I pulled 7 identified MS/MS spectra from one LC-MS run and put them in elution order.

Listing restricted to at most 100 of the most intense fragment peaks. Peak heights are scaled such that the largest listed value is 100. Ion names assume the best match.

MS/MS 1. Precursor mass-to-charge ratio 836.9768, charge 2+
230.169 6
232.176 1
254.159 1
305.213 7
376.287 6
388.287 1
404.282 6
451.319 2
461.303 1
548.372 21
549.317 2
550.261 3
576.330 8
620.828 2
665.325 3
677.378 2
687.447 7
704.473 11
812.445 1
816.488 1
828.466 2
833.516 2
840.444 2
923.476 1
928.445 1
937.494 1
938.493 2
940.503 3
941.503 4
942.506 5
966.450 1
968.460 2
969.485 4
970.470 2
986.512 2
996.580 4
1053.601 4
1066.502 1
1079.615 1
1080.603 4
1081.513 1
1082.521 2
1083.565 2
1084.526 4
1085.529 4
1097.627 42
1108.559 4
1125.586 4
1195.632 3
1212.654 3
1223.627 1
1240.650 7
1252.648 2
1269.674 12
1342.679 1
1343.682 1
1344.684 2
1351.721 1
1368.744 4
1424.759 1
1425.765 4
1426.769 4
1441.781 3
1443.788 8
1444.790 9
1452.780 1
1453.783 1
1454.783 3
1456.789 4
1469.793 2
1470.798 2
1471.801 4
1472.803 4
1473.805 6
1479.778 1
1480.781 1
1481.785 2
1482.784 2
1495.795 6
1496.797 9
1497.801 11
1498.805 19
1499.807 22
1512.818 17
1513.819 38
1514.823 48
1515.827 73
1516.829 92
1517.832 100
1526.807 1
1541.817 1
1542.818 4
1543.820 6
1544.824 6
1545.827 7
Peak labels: 451.319 -> y1, 548.372 -> y2, 704.473 -> y3, 833.516 -> y4, 996.580 -> y5, 1097.627 -> y6, 549.317 -> y6^2+, 1212.654 -> y7, 1269.674 -> y8, 404.282 -> b1, 461.303 -> b2, 576.330 -> b3, 677.378 -> b4, 840.444 -> b5, 969.485 -> b6, 1125.586 -> b7, 687.447 -> y3-NH3, 816.488 -> y4-NH3, 1079.615 -> y6-H2O, 1080.603 -> y6-NH3, 1195.632 -> y7-NH3, 1252.648 -> y8-NH3, 1108.559 -> b7-NH3, 376.287 -> a1, 812.445 -> a5, 828.466 -> precursor-NH3^2+, 550.261 -> int. TYER, 305.213 -> whole tag
Peptide: (+304.21)-VGDTYERPK(+304.21)
Confidence: 0.99
Protein: Fibronectin (FN1, P02751)
Protein positions: 108-116
Neutral mass: 1671.939 Da

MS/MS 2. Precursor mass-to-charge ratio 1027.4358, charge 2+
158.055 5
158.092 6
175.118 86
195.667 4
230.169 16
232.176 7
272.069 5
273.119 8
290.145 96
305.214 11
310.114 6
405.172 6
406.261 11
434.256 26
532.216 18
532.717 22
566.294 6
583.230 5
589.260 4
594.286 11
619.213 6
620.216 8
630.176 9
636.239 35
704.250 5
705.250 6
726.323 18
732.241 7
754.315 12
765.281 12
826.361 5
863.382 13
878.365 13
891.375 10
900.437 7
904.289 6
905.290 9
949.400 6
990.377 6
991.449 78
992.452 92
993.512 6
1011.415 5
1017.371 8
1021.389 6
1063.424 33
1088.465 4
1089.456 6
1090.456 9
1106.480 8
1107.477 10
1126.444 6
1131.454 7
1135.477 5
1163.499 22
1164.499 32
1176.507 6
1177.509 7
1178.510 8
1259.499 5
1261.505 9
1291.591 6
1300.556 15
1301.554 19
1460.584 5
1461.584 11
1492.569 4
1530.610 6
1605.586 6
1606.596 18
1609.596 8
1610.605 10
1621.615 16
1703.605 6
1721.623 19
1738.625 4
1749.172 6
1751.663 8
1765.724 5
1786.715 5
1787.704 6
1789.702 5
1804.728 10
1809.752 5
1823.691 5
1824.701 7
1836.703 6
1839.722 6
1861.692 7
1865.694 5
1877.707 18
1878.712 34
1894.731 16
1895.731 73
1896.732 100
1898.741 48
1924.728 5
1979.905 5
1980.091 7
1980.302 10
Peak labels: 175.118 -> y1, 290.145 -> y2, 405.172 -> y3, 636.239 -> y5, 765.281 -> y6, 878.365 -> y7, 991.449 -> y8, 1106.480 -> y9, 1163.499 -> y10, 1300.556 -> y11, 1460.584 -> y12, 434.256 -> b1, 594.286 -> b2, 754.315 -> b3, 891.375 -> b4, 1063.424 -> b6, 1176.507 -> b7, 158.092 -> y1-NH3, 273.119 -> y2-NH3, 619.213 -> y5-NH3, 1088.465 -> y9-H2O, 1089.456 -> y9-NH3, 406.261 -> a1, 566.294 -> a2, 726.323 -> a3, 863.382 -> a4, 310.114 -> int. HGD, 305.214 -> whole tag, 992.452 -> y8 isotope, 1107.477 -> y9 isotope, 1177.509 -> b7 isotope, 1178.510 -> b7 2nd isotope, 1301.554 -> y11 isotope
Peptide: (+304.21)-EC(+57.02)C(+57.02)HGDLLEC(+57.02)ADDR
Confidence: 0.99
Neutral mass: 2052.857 Da

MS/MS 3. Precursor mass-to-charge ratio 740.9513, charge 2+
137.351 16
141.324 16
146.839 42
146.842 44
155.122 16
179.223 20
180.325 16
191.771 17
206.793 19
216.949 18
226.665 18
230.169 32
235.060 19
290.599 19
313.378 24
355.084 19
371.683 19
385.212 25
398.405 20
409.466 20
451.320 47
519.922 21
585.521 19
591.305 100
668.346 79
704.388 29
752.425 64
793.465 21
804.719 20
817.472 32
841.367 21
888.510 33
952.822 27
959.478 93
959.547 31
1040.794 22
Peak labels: 451.320 -> y1, 591.305 -> b3, 704.388 -> b4, 817.472 -> b5, 888.510 -> b6, 959.547 -> b7
Peptide: (+304.21)-GNDIIAAAK(+304.21)
Confidence: 0.85
Lower-ranked matches: something else, probability 0.15
Protein: Vinculin (VCL, P18206)
Protein positions: 984-992
Neutral mass: 1479.888 Da

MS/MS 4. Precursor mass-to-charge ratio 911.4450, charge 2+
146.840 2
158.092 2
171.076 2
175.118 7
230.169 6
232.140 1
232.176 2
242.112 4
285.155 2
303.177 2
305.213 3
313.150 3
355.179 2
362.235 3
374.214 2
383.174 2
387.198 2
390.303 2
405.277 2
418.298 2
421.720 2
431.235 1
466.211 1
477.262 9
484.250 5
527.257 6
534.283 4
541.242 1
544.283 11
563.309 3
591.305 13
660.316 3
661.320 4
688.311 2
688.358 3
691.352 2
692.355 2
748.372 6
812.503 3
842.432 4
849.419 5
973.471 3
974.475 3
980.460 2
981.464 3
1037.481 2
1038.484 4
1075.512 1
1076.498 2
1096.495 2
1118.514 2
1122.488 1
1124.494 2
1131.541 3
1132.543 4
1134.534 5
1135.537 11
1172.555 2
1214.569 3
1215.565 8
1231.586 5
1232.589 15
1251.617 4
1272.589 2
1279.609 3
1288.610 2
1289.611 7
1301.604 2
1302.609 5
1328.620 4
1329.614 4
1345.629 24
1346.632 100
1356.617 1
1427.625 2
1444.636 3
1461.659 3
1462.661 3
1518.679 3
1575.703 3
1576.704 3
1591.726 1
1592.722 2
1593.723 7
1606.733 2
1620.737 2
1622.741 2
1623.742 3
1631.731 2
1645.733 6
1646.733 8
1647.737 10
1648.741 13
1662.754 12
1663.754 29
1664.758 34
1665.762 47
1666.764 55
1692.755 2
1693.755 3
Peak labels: 175.118 -> y1, 232.140 -> y2, 303.177 -> y3, 374.214 -> y4, 431.235 -> y5, 544.283 -> y6, 691.352 -> y7, 748.372 -> y8, 849.419 -> y9, 980.460 -> y10, 1037.481 -> y11, 1134.534 -> y12, 1231.586 -> y13, 1288.610 -> y14, 1345.629 -> y15, 362.235 -> b1, 477.262 -> b2, 534.283 -> b3, 591.305 -> b4, 688.358 -> b5, 842.432 -> b7, 973.471 -> b8, 1131.541 -> b10, 158.092 -> y1-NH3, 527.257 -> y6-NH3, 1214.569 -> y13-NH3, 563.309 -> a4, 242.112 -> int. P(+15.99)GA, 313.150 -> int. P(+15.99)GAA, 383.174 -> int. PPGM, 541.242 -> int. PPGMTG, 305.213 -> whole tag, 974.475 -> b8 isotope
Peptide: (+304.21)-GDGGPPGMTGFP(+15.99)GAAGR
Confidence: 0.99
Protein: Collagen alpha-2(I) chain (COL1A2, P08123)
Protein positions: 778-794
Neutral mass: 1820.875 Da

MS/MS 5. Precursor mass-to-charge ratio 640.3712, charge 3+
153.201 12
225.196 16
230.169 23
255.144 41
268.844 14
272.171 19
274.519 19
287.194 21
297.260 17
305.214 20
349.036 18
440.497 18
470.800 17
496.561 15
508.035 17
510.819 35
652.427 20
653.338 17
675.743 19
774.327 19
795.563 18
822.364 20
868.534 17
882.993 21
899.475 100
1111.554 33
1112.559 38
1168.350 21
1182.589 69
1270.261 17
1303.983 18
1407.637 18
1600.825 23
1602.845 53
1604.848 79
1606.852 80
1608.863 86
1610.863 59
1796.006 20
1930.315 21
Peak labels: 272.171 -> y2, 653.338 -> y5, 899.475 -> y7, 1111.554 -> y9, 1182.589 -> y10, 510.819 -> b4^2+, 255.144 -> y2-NH3, 305.214 -> whole tag, 1112.559 -> y9 isotope
Peptide: (+304.21)-K(+304.21)APDFVFYAPR
Confidence: 0.85
Lower-ranked matches: something else, probability 0.15
Neutral mass: 1918.092 Da

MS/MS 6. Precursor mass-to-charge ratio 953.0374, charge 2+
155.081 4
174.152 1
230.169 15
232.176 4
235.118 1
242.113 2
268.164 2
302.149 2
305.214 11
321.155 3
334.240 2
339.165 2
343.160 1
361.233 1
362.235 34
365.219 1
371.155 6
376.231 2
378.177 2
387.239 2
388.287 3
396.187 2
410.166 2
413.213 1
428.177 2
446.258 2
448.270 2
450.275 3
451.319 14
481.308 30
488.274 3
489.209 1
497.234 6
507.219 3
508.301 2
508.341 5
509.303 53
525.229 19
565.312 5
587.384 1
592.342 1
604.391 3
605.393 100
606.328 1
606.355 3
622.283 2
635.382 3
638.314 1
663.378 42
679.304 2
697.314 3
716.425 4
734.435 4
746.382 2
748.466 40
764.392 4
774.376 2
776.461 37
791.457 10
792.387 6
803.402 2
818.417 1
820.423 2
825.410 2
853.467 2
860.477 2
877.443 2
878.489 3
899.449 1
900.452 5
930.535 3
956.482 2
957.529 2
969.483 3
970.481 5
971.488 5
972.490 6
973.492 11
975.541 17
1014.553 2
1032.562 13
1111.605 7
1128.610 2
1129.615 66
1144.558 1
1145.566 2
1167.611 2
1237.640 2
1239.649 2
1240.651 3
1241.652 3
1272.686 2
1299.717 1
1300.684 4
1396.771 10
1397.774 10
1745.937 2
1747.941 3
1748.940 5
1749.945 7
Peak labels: 451.319 -> y1, 508.341 -> y2, 605.393 -> y3, 734.435 -> y4, 791.457 -> y5, 878.489 -> y6, 975.541 -> y7, 488.274 -> y7^2+, 1032.562 -> y8, 1129.615 -> y9, 565.312 -> y9^2+, 1299.717 -> y11, 1396.771 -> y12, 362.235 -> b1, 509.303 -> b2, 606.355 -> b3, 663.378 -> b4, 776.461 -> b5, 930.535 -> b7, 1300.684 -> b11, 587.384 -> y3-H2O, 716.425 -> y4-H2O, 860.477 -> y6-H2O, 957.529 -> y7-H2O, 1014.553 -> y8-H2O, 1111.605 -> y9-H2O, 334.240 -> a1, 481.308 -> a2, 635.382 -> a4, 748.466 -> a5, 1272.686 -> a11, 155.081 -> int. PG, 242.113 -> int. GPS, 268.164 -> int. PGL, 302.149 -> int. FPG, 339.165 -> int. PGPS, 365.219 -> int. PGLP, 371.155 -> int. PSGE, 396.187 -> int. PGPSG, 525.229 -> int. PGPSGE, 305.214 -> whole tag, 1397.774 -> y12 isotope
Peptide: (+304.21)-GFPGLPGPSGEPGK(+304.21)
Confidence: 0.99
Neutral mass: 1904.060 Da

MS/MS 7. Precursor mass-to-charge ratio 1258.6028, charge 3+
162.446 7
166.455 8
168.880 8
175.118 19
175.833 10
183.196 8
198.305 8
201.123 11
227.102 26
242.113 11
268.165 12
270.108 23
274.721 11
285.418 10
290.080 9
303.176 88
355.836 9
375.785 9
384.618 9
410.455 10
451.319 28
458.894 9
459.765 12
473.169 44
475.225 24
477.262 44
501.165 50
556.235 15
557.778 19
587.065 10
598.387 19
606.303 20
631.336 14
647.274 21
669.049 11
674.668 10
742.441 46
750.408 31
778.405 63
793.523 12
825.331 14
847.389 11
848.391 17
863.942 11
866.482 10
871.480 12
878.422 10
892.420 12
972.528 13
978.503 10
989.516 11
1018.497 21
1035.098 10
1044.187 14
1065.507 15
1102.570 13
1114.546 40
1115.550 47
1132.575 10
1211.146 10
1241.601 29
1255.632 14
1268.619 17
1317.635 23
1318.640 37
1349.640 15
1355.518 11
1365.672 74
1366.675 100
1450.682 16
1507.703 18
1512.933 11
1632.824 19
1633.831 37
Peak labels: 175.118 -> y1, 303.176 -> y2, 475.225 -> y4, 647.274 -> y6, 847.389 -> y8, 1114.546 -> y11, 557.778 -> y11^2+, 606.303 -> y12^2+, 1268.619 -> y13, 1365.672 -> y14, 1632.824 -> y17, 477.262 -> b2, 631.336 -> b4, 778.405 -> b5, 1317.635 -> b11, 750.408 -> a5, 242.113 -> int. PGS, 268.165 -> int. PGL, 270.108 -> int. DPG, 556.235 -> int. PGSQGE, 1115.550 -> y11 isotope, 1366.675 -> y14 isotope
Peptide: (+304.21)-GDPGFPGAQGEPGSQGEPGDPGLPGPPGLSIGDGDQR
Confidence: 0.90
Protein: Collagen alpha-2(IV) chain (COL4A2, P08572)
Protein positions: 363-399
Neutral mass: 3772.787 Da

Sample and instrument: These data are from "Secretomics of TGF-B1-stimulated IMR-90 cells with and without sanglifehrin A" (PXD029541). The sample was taken from Homo sapiens. The study asks whether the natural product sanglifehrin A, which targets the collagen chaperone cyclophilin B, reduces collagen secretion by activated myofibroblasts. The secreted proteins of TGF-beta1-stimulated IMR-90 lung fibroblasts, with and without sanglifehrin A, were profiled by TMT-labelled quantitative proteomics. Each run holds a fraction of one multiplexed pool. The sample: strain: IMR-90; material: lung fibroblast culture supernatant (secretome); method: TMT multiplexed, Orbitrap Fusion Lumos; extract: tryptic peptides. Proteolysis was carried out with trypsin.